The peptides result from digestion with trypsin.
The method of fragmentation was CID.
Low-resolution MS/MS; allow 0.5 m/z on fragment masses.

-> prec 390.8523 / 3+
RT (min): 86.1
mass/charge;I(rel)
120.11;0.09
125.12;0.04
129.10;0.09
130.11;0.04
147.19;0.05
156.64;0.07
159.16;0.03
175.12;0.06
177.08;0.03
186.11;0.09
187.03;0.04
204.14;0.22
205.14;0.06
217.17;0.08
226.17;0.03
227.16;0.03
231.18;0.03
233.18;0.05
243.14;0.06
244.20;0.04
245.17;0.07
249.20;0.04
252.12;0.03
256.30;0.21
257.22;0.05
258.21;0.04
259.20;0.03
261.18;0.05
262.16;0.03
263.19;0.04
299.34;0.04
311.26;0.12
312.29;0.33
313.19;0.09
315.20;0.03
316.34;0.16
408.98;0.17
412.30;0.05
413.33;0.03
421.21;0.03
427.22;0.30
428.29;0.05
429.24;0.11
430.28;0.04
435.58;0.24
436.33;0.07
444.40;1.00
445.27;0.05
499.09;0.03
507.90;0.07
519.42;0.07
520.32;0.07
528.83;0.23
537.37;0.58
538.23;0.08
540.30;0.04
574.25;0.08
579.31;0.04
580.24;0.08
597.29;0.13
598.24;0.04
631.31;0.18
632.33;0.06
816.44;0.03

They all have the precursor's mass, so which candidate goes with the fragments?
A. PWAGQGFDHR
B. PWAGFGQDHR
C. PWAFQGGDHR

Chosen: A (PWAGQGFDHR).

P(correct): 0.99
Identified fragments:
444.40  y8^2+
537.37  y9^2+
312.29  y2
427.22  y3
631.31  y5
408.98  y7^2+
316.34  y5^2+
597.29  b6
120.11  imm. F
580.24  b6-NH3
574.25  y4
175.12  y1
632.33  y5 13C
412.30  b4
428.29  y3 13C
540.30  b5
579.31  b6-H2O
598.24  b6 13C
816.44  y7
159.16  imm. W